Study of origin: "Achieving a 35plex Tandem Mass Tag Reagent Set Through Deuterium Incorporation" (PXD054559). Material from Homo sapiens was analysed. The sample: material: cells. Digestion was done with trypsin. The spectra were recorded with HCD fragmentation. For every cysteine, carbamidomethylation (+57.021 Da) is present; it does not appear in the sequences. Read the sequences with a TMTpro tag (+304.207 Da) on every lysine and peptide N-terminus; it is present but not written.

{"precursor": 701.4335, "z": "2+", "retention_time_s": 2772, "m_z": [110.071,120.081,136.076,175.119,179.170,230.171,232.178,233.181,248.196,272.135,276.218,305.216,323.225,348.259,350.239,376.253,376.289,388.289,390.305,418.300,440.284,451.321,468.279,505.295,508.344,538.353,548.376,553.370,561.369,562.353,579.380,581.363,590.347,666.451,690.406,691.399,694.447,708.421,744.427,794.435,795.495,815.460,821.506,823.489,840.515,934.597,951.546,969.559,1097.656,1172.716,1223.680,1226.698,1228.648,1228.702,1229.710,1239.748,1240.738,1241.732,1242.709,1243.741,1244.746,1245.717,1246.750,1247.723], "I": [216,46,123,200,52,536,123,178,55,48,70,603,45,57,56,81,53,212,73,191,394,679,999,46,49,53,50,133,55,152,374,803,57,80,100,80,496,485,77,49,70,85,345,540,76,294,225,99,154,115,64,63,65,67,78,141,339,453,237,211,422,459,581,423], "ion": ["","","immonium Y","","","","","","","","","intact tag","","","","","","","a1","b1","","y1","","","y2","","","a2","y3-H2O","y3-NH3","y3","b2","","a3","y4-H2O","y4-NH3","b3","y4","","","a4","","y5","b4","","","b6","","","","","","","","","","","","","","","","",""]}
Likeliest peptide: IYLEAGK
Chance of being right: 75%